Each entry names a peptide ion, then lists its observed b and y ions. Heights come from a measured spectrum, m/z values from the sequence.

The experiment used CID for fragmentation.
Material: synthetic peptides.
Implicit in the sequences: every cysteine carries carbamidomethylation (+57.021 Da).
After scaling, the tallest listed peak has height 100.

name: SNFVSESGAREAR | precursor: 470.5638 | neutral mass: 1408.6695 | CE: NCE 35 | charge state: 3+
m/e,Abund (%),annotation
604.805,100.0,y11^2+
481.736,83.3,y9^2+
531.270,66.3,y10^2+
531.300,66.3,y4
202.082,16.7,b2
349.151,14.5,b3
448.219,9.6,b4
438.220,9.5,y8^2+
373.699,6.3,y7^2+
661.826,2.7,y12^2+
246.156,2.7,y2
330.183,1.7,y6^2+
582.768,1.6,b11^2+
535.251,1.2,b5
175.119,1.1,y1
518.246,1.1,b10^2+
375.199,0.9,y3
602.337,0.8,y5
664.294,0.5,b6
266.154,0.5,y4^2+
659.358,0.4,y6
751.326,0.3,b7
808.347,0.1,b8
746.390,0.1,y7
188.103,0.1,y3^2+
875.433,0.1,y8
879.384,0.1,b9

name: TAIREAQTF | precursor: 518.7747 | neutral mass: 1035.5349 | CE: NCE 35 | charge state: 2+
m/e,Abund (%),annotation
770.416,100.0,b7
436.235,77.1,b8^2+
267.134,57.7,y2
642.357,34.3,b6
871.463,31.1,b8
864.457,18.9,y7
166.086,15.9,y1
395.193,15.6,y3
442.277,13.8,b4
751.373,12.3,y6
571.320,6.7,b5
173.092,6.5,b2
432.732,6.4,y7^2+
595.272,5.5,y5
385.711,5.3,b7^2+
286.164,3.8,b5^2+
286.176,3.8,b3
466.230,2.4,y4
468.251,1.2,y8^2+
321.682,0.1,b6^2+
935.495,0.1,y8

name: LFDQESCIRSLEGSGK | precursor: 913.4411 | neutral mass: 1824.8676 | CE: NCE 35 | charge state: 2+
m/e,Abund (%),annotation
725.851,100.0,y13^2+
1478.694,49.8,b12
783.365,49.3,y14^2+
1193.594,43.8,y11
856.899,38.5,y15^2+
833.448,31.4,y8
348.188,21.1,y4
677.346,20.6,y7
1149.536,18.3,b9
1349.652,18.0,b11
1322.637,16.9,y12
1106.562,16.1,y10
946.532,14.7,y9
1622.748,9.8,b14
477.230,9.6,y5
633.288,8.9,b5
840.388,8.6,b15^2+
1565.722,8.5,y14
1679.769,8.4,b15
1450.695,7.5,y13
1236.568,7.4,b10
597.301,7.2,y11^2+
1535.716,6.8,b13
993.435,5.4,b8
739.851,5.4,b12^2+
768.362,5.3,b13^2+
880.351,5.0,b7
590.314,4.9,y6
661.822,4.0,y12^2+
376.187,4.0,b3
504.245,2.9,b4
675.330,2.7,b11^2+
618.788,2.6,b10^2+
553.785,2.6,y10^2+
291.166,2.2,y3
417.227,1.3,y8^2+
720.320,1.3,b6
1712.791,0.7,y15
261.160,0.4,b2

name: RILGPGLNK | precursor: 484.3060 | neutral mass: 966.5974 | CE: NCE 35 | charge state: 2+
m/e,Abund (%),annotation
707.456,100.0,b7
821.499,58.3,b8
383.277,44.9,b3
594.372,38.7,b6
440.298,30.9,b4
261.156,30.6,y2
585.336,18.8,y6
374.240,11.3,y3
698.420,9.0,y7
528.314,8.8,y5
147.113,7.9,y1
270.192,7.3,b2
811.504,7.0,y8
354.232,6.4,b7^2+
411.253,4.1,b8^2+
431.261,3.7,y4
297.690,3.6,b6^2+
537.351,3.1,b5
269.179,1.9,b5^2+
406.255,0.9,y8^2+
216.134,0.4,y4^2+
349.713,0.2,y7^2+
293.171,0.1,y6^2+
220.653,0.1,b4^2+

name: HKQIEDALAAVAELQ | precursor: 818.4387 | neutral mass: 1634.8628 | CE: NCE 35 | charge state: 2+
m/e,Abund (%),annotation
745.404,100.0,b14^2+
1176.637,69.7,b11
688.862,57.4,b13^2+
1077.569,44.0,b10
1006.532,36.3,b9
935.495,29.9,b8
1247.674,21.8,b12
1376.717,20.6,b13
751.373,17.4,b6
588.822,17.3,b11^2+
460.240,17.0,y4
630.346,14.6,y6
559.309,14.6,y5
701.383,12.2,y7
539.288,11.1,b10^2+
624.341,10.4,b12^2+
260.160,9.5,y2
636.346,7.6,b5
1489.801,6.2,b14
822.410,6.0,b7
885.504,5.5,y9
507.304,3.4,b4
389.203,2.7,y3
503.769,2.5,b9^2+
1129.573,1.6,y11
1370.716,1.5,y13
394.220,1.4,b3
749.909,1.4,y14^2+
1000.531,1.2,y10
266.161,1.1,b2
468.251,0.8,b8^2+
1498.811,0.8,y14
1242.658,0.5,y12

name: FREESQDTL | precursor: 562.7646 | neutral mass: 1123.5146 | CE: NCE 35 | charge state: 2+
m/e,Abund (%),annotation
497.217,100.0,b8^2+
892.380,15.9,b7
777.353,14.7,b6
993.427,10.3,b8
233.150,6.8,y2
649.294,5.1,b5
304.177,4.1,b2
433.219,3.8,b3
446.693,3.6,b7^2+
348.177,2.9,y3
821.352,2.6,y7
476.235,2.3,y4
389.180,0.8,b6^2+
692.310,0.6,y6
977.453,0.5,y8
562.262,0.2,b4
563.267,0.1,y5
325.151,0.1,b5^2+
281.635,0.1,b4^2+